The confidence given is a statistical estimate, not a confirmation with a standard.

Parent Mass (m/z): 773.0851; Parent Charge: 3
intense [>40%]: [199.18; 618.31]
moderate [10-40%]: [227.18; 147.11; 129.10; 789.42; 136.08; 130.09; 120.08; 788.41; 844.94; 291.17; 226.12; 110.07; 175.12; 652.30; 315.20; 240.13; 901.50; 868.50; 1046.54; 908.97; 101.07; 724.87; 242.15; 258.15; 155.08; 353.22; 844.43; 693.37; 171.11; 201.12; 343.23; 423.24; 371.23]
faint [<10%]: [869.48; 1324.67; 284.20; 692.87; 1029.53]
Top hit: ILGSLQQGPVTGHQLGLPTEGSK
Posterior probability: 90%
Modified residues: none | Molecular formula: C101H169N29O33 | Precursor mass error: -4.4 ppm | Matched intensity: 72% | Protein's organism: Homo sapiens | Precursor neutral mass: 2316.233 Da
Interpreted peaks: [(101.07, "Imm-Q"), (110.07, "Imm-H"), (129.10, "y1-H2O"), (130.09, "y1-NH3"), (147.11, "y1"), (155.08, "int GP"), (171.11, "int LG"), (199.18, "a2"), (201.12, "int SL"), (227.18, "b2"), (240.13, "int LGS-H2O"), (242.15, "int LQ"), (258.15, "int LGS"), (284.20, "b3"), (291.17, "y3"), (343.23, "a4"), (353.22, "b4-H2O"), (371.23, "b4"), (618.31, "y6"), (788.41, "y8"), (789.42, "y16++"), (844.43, "y17-H2O++"), (844.94, "y17-NH3++"), (901.50, "y9"), (908.97, "y18-NH3++"), (1324.67, "y13")]

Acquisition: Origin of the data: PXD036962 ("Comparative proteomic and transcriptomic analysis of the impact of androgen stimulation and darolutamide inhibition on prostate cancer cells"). The sample is from Homo sapiens. The sample: strain: VCaP; material: prostate cancer cell line. The protease here was trypsin. Note that the data were acquired on Q Exactive Plus with HCD fragmentation.